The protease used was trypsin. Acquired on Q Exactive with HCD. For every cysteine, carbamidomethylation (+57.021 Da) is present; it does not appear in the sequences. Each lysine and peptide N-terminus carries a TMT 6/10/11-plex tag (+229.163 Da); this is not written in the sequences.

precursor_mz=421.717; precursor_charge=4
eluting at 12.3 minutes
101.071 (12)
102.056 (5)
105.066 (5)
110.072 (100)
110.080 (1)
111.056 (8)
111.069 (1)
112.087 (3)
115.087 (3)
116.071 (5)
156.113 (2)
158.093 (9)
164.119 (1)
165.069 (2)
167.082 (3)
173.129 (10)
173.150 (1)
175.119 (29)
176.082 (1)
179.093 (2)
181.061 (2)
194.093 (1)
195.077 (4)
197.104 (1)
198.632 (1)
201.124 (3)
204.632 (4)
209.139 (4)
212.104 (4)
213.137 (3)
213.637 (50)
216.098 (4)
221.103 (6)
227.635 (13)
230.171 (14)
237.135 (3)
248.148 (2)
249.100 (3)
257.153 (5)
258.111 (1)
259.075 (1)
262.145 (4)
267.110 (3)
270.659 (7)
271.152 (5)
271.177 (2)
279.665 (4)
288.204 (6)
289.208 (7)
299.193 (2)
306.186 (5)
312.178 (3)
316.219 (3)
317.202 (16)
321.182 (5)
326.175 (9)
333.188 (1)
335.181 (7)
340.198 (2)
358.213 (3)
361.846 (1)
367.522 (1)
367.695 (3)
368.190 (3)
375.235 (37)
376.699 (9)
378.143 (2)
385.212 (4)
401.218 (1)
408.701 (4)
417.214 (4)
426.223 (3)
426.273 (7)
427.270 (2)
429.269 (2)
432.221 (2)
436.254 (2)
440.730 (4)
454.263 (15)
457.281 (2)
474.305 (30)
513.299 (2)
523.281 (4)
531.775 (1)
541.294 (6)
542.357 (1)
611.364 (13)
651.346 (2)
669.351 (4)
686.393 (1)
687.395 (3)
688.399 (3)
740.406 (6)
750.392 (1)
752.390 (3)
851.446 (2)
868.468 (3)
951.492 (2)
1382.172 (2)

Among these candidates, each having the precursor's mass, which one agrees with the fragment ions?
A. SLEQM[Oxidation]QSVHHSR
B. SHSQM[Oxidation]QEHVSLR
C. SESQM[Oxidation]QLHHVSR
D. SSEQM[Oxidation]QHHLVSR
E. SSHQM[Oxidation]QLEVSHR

Option B.

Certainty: 99%
Peaks accounted for:
  175.119 y1
  288.204 y2
  375.235 y3
  474.305 y4
  611.364 y5
  306.186 y5++
  740.406 y6
  868.468 y7
  317.202 b1
  454.263 b2
  227.635 b2++
  541.294 b3
  271.152 b3++
  669.351 b4
  335.181 b4++
  408.701 b5++
  158.093 y1-NH3
  271.177 y2-NH3
  358.213 y3-NH3
  457.281 y4-NH3
  851.446 y7-NH3
  426.223 y7-NH3++
  436.254 b2-H2O
  523.281 b3-H2O
  262.145 b3-H2O++
  651.346 b4-H2O
  326.175 b4-H2O++
  752.390 b5-CH4SO
  289.208 a1
  513.299 a3
  417.214 precursor-H2O++++
  173.129 int SL-CO
  201.124 int SL
  209.139 int HV-CO
  216.098 int SQ
  237.135 int HV
  249.100 int EH-H2O
  258.111 int QE
  267.110 int EH
  101.071 Imm-Q
  102.056 Imm-E
  110.072 Imm-H
  112.087 Imm-R-NH3
  230.171 cleaved tag